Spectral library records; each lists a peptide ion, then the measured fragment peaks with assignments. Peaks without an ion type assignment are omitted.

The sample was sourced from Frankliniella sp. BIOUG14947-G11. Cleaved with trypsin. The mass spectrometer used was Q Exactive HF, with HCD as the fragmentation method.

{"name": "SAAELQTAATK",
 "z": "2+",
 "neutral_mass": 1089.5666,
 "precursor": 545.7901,
 "peaks": [[129.10, 25, "y1-H2O"], [131.08, 93, "a2"], [147.11, 30, "y1"], [159.08, 100, "b2"], [201.09, 34, "int AE"], [230.11, 42, "b3"], [491.28, 26, "y5"], [619.34, 50, "y6"], [732.42, 86, "y7"], [861.47, 52, "y8"], [932.50, 98, "y9"]]}
Posterior probability: 99%

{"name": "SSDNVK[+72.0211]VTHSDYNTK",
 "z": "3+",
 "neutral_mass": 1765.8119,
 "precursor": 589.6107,
 "peaks": [[110.07, 58, "imm(H)"], [129.10, 28, "y1-H2O"], [130.09, 13, "y1-NH3"], [136.08, 15, "imm(Y)"], [147.08, 42, "a2"], [147.11, 32, "y1"], [157.06, 17, "b2-H2O"], [175.07, 29, "b2"], [230.08, 16, "int DN"], [483.22, 17, "y8++"], [525.27, 14, "y4"], [632.81, 100, "y10++"], [682.35, 31, "y11++"], [727.33, 17, "y6"], [739.36, 23, "y12++"], [796.88, 46, "y13++"], [864.39, 15, "y7"], [965.43, 28, "y8"], [1064.50, 19, "y9"]]}
Posterior probability: 90%

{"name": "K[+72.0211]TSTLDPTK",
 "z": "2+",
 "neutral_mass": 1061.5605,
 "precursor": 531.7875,
 "peaks": [[129.10, 21, "y1-H2O"], [130.09, 11, "y1-NH3"], [147.11, 32, "y1"], [173.13, 66, "a1"], [199.11, 10, "int PT"], [248.16, 12, "y2"], [274.18, 33, "a2"], [284.16, 11, "b2-H2O"], [302.17, 33, "b2"], [327.20, 13, "y3-H2O"], [345.21, 95, "y3"], [389.20, 11, "b3"], [460.24, 15, "y4"], [522.78, 11, "prec-H2O++"], [573.32, 8, "y5"], [674.37, 14, "y6"], [700.35, 10, "b6-H2O"], [718.37, 21, "b6"], [761.40, 100, "y7"], [862.45, 59, "y8"]]}
Posterior probability: 90%